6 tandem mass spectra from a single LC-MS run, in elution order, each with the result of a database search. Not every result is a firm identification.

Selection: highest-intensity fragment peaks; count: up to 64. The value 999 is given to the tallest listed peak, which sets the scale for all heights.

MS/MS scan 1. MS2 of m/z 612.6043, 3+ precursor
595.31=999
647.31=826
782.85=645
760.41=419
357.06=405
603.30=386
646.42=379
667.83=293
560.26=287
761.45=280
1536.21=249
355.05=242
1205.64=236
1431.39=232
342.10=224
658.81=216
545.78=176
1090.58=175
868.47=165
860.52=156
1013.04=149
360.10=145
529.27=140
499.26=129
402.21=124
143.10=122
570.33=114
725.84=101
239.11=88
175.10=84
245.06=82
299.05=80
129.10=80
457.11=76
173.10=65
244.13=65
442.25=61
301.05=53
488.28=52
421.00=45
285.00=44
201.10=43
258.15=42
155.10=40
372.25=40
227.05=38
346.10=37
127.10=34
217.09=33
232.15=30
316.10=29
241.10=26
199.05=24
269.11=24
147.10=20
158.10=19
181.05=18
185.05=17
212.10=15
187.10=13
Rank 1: AAEDDEDDDVDTK(me)KQK
Assignment confidence: 45%
Alternatives: AAEDDEDDDVDTKK(me)QK 45%
Observed mass: 1834.791 Da
Explained peaks (best match):
595.31=999 none
647.31=826 none
782.85=645 y13^2
760.41=419 none
357.06=405 none
603.30=386 y10^2
646.42=379 y5
667.83=293 y11^2
560.26=287 none
761.45=280 y6
1536.21=249 none
355.05=242 none
1205.64=236 none
1431.39=232 none
342.10=224 none
658.81=216 y11-H2O^2
545.78=176 y9^2
1090.58=175 y9
868.47=165 none
860.52=156 y7
1013.04=149 none
360.10=145 none
529.27=140 none
499.26=129 none
402.21=124 none
143.10=122 none
570.33=114 none
725.84=101 none
239.11=88 none
175.10=84 none
245.06=82 none
299.05=80 none
129.10=80 none
457.11=76 none
173.10=65 none
244.13=65 a3
442.25=61 none
301.05=53 none
488.28=52 y8^2
421.00=45 none
285.00=44 none
201.10=43 none
258.15=42 y2-NH3
155.10=40 none
372.25=40 none
227.05=38 none
346.10=37 none
127.10=34 none
217.09=33 none
232.15=30 none
316.10=29 none
241.10=26 none
199.05=24 none
269.11=24 none
147.10=20 none
158.10=19 none
181.05=18 none
185.05=17 none
212.10=15 none
187.10=13 none

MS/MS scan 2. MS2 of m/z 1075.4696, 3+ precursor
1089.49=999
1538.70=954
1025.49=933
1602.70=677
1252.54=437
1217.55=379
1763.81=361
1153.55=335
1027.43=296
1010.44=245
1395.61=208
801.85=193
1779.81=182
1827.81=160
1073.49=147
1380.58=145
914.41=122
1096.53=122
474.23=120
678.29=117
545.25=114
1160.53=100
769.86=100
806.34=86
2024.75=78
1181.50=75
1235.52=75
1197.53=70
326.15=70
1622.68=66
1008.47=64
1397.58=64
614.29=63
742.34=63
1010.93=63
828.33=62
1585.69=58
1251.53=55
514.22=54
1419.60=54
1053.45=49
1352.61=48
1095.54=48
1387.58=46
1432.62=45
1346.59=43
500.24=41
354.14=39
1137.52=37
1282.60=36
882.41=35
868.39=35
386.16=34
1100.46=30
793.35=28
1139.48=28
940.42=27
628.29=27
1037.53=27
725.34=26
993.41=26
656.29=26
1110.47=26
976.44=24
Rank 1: GANGAP(ox)GNDGAKGDAGAPGAP(ox)GSQGAP(ox)GLQGM(ox)P(ox)GER
Assignment confidence: 25%
Observed mass: 3223.387 Da
Explained peaks:
1089.49=999 y10
1538.70=954 y16-CH4SO
1025.49=933 y10-CH4SO
1602.70=677 y16
1252.54=437 none
1217.55=379 y12
1763.81=361 y19-CH4SO
1153.55=335 y12-CH4SO
1027.43=296 none
1010.44=245 none
1395.61=208 none
801.85=193 y16^2
1779.81=182 none
1827.81=160 y19
1073.49=147 none
1380.58=145 b17-NH3
914.41=122 y19^2
1096.53=122 y11-CH4SO
474.23=120 y4
678.29=117 y6
545.25=114 y10^2
1160.53=100 y11
769.86=100 none
806.34=86 y7
2024.75=78 none
1181.50=75 none
1235.52=75 none
1197.53=70 none
326.15=70 none
1622.68=66 b20
1008.47=64 none
1397.58=64 b17
614.29=63 y6-CH4SO
742.34=63 y7-CH4SO
1010.93=63 none
828.33=62 none
1585.69=58 y16-NH3
1251.53=55 b15-H2O
514.22=54 P(ox)GSQGA internal
1419.60=54 none
1053.45=49 none
1352.61=48 none
1095.54=48 none
1387.58=46 none
1432.62=45 y14
1346.59=43 none
500.24=41 none
354.14=39 b5-NH3
1137.52=37 none
1282.60=36 none
882.41=35 y19-CH4SO^2
868.39=35 none
386.16=34 none
1100.46=30 none
793.35=28 y16-NH3^2
1139.48=28 none
940.42=27 none
628.29=27 none
1037.53=27 none
725.34=26 none
993.41=26 none
656.29=26 none
1110.47=26 none
976.44=24 y9

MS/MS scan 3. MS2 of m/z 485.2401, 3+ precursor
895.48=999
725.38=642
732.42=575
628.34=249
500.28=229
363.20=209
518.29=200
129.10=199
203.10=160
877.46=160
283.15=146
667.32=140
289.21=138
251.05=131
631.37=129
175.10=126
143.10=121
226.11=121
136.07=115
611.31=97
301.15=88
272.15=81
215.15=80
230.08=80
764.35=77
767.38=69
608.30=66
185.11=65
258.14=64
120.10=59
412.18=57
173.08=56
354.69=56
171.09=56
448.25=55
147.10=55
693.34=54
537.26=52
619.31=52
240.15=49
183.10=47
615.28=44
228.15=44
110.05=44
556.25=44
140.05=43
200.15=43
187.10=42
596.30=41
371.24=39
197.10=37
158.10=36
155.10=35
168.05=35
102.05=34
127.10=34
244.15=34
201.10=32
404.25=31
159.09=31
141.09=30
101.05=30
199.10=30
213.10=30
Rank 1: no reliable match
Observed mass: 1452.698 Da

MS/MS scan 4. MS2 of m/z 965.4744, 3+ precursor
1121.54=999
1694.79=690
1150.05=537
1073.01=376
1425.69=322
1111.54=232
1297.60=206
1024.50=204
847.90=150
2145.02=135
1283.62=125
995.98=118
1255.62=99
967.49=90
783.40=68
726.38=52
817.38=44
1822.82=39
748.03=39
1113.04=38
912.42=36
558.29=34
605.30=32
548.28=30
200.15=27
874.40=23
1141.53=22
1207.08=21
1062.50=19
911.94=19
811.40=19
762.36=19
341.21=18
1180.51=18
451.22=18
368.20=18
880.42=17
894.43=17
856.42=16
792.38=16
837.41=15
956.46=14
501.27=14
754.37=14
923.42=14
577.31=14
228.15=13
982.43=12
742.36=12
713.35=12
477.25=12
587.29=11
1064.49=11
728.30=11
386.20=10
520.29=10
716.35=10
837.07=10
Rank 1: (cam)-GLTGPIGPPGPAGAPGDKGESGPSGPAGPTGAR
Assignment confidence: 55%
Observed mass: 2893.401 Da
Explained peaks:
1121.54=999 y26^2
1694.79=690 y19
1150.05=537 y27^2
1073.01=376 y25^2
1425.69=322 y16
1111.54=232 y13
1297.60=206 y15
1024.50=204 y24^2
847.90=150 y19^2
2145.02=135 y25
1283.62=125 y30^2
995.98=118 y23^2
1255.62=99 none
967.49=90 y11
783.40=68 y9
726.38=52 y8
817.38=44 none
1822.82=39 none
748.03=39 none
1113.04=38 none
912.42=36 none
558.29=34 y6
605.30=32 none
548.28=30 none
200.15=27 none
874.40=23 none
1141.53=22 y27-NH3^2
1207.08=21 none
1062.50=19 none
911.94=19 y21^2
811.40=19 none
762.36=19 y17-NH3^2
341.21=18 none
1180.51=18 none
451.22=18 none
368.20=18 none
880.42=17 none
894.43=17 none
856.42=16 none
792.38=16 none
837.41=15 none
956.46=14 none
501.27=14 y5
754.37=14 none
923.42=14 none
577.31=14 none
228.15=13 y2-H2O
982.43=12 none
742.36=12 none
713.35=12 y16^2
477.25=12 none
587.29=11 none
1064.49=11 y25-NH3^2
728.30=11 none
386.20=10 b4
520.29=10 none
716.35=10 none
837.07=10 none

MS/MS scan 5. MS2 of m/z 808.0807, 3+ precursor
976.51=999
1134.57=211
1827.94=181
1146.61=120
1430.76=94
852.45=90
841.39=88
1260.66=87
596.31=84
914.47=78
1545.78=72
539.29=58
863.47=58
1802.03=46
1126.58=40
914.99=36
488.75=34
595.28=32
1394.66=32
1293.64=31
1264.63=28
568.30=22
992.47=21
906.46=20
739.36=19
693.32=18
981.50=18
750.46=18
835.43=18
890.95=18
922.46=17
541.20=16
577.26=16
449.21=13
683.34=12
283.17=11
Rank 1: GPPGSAGAPGKDGLNGLP(ox)GPIGPP(ox)GPR
Assignment confidence: 35%
Observed mass: 2421.220 Da
Explained peaks:
976.51=999 y10
1134.57=211 y25^2
1827.94=181 y19
1146.61=120 y12
1430.76=94 y15
852.45=90 none
841.39=88 none
1260.66=87 y13
596.31=84 y6
914.47=78 y19^2
1545.78=72 y16
539.29=58 y5
863.47=58 y9
1802.03=46 none
1126.58=40 none
914.99=36 none
488.75=34 y10^2
595.28=32 b8
1394.66=32 none
1293.64=31 none
1264.63=28 none
568.30=22 PGKDGL internal
992.47=21 b12
906.46=20 none
739.36=19 none
693.32=18 none
981.50=18 none
750.46=18 none
835.43=18 none
890.95=18 none
922.46=17 none
541.20=16 none
577.26=16 b8-H2O
449.21=13 b6-H2O
683.34=12 none
283.17=11 none

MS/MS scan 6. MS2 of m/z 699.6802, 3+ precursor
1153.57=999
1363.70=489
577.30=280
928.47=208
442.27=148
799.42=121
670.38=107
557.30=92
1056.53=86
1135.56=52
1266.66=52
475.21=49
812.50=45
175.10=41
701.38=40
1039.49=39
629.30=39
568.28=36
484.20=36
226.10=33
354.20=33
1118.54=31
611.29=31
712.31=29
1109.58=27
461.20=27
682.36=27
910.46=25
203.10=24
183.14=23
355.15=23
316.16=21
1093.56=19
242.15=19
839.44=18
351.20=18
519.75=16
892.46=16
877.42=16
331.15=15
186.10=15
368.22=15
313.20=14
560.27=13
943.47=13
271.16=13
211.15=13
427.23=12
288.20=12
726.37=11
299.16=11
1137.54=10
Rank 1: MASGVTVNDEVIKVFNDMK
Assignment confidence: 35%
Observed mass: 2096.019 Da
Explained peaks:
1153.57=999 none
1363.70=489 none
577.30=280 none
928.47=208 none
442.27=148 none
799.42=121 none
670.38=107 none
557.30=92 none
1056.53=86 none
1135.56=52 none
1266.66=52 none
475.21=49 none
812.50=45 none
175.10=41 none
701.38=40 none
1039.49=39 none
629.30=39 none
568.28=36 none
484.20=36 none
226.10=33 none
354.20=33 none
1118.54=31 none
611.29=31 none
712.31=29 none
1109.58=27 none
461.20=27 none
682.36=27 none
910.46=25 b17^2
203.10=24 none
183.14=23 none
355.15=23 none
316.16=21 none
1093.56=19 none
242.15=19 none
839.44=18 none
351.20=18 none
519.75=16 none
892.46=16 none
877.42=16 none
331.15=15 none
186.10=15 none
368.22=15 none
313.20=14 none
560.27=13 none
943.47=13 none
271.16=13 none
211.15=13 none
427.23=12 none
288.20=12 none
726.37=11 y12^2
299.16=11 none
1137.54=10 none

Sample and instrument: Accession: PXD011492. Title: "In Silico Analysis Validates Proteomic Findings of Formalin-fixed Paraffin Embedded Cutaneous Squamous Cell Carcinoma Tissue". Sample origin: Homo sapiens. Sample conditions: material: skin tissue, formalin-fixed paraffin-embedded, laser-capture microdissected; clinical group: normal skin. Proteins were subjected to digestion with trypsin. Measured on LTQ Orbitrap.